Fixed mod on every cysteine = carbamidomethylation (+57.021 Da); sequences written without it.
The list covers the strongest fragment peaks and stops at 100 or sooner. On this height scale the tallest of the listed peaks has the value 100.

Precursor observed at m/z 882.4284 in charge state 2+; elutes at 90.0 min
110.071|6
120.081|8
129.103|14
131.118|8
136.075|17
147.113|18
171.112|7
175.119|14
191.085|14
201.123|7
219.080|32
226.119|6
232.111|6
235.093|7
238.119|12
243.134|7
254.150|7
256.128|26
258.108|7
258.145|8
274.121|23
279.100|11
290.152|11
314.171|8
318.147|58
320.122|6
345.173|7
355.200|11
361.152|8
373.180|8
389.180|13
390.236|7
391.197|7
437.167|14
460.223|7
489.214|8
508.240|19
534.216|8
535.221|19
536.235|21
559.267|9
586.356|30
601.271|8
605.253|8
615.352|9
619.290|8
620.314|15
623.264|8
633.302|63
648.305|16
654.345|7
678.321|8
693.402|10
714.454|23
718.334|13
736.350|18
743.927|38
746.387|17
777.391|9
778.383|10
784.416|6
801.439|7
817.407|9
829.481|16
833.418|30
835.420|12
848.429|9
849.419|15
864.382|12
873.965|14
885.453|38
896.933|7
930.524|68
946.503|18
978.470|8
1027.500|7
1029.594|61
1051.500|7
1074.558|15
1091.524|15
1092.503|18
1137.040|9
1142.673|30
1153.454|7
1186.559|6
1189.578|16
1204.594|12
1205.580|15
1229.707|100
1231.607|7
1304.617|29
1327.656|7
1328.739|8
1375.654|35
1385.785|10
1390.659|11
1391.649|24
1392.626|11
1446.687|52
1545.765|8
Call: M[+15.9949]AVAADDQLSLPTMER (90%)
Modifications: oxidation on M1
Mass error: +10.9 ppm
Bond coverage: 11 of 15
Observed mass: 1762.842 Da
Fragment annotation: y1 (175.119); a2 (191.085); b2 (219.080); b3-CH4SO (254.150); internal-AAD (258.108); a3 (290.152); b3 (318.147); b4 (389.180); b5 (460.223); y5 (633.302); y6 (746.387); y7 (833.418); y8 (946.503); y9 (1074.558); y10 (1189.578); y11 (1304.617); y12 (1375.654); y13 (1446.687); y14 (1545.765)

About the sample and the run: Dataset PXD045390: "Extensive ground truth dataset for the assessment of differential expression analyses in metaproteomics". Proteins were cut into peptides with trypsin. Acquisition details: instrument Orbitrap Exploris 480, fragmentation HCD.